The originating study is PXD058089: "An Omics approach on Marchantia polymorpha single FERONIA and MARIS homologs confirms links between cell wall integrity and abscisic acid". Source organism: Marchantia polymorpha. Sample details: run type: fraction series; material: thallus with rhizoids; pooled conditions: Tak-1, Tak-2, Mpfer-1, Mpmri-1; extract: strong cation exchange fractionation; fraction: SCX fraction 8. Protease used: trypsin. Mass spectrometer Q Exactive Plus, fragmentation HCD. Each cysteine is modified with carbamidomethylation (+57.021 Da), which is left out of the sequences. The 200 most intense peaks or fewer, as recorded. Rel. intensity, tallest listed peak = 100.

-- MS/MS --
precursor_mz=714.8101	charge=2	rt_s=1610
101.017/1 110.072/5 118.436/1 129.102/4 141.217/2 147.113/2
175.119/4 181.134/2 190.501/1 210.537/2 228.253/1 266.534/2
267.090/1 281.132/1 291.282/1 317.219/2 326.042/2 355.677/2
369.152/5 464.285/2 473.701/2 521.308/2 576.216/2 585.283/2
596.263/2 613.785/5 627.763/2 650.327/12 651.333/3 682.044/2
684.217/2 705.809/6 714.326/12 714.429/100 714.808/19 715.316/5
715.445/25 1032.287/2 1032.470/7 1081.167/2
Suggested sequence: SDGHGDDSHGFGLK - 99%
Modified residues: none
Formula: C59H85N19O23
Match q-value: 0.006
Protein match: DUF647 domain-containing protein (AXG93_625s1260, A0A176VFG0)
Residues: 504-517
Organism: Marchantia polymorpha
Observed mass: 1427.606 Da
Residues the ladder does not order: S1-D2, G3-H4, G5-D7, S8-H9, G12-L13
Peak annotations:
- y1 +K, 147.113
- y3 +GL, 317.219
- y4 +F, 464.285
- y5 +G, 521.308
- y10, 1032.470
- y12++ +GH, 613.785
- b7, 684.217
- y1-H2O, 129.102
- b12-H2O++, 576.216
- precursor-H2O++, 705.809
- precursor++, 714.808
- imm. H, 110.072
- precursor++ isotope, 715.316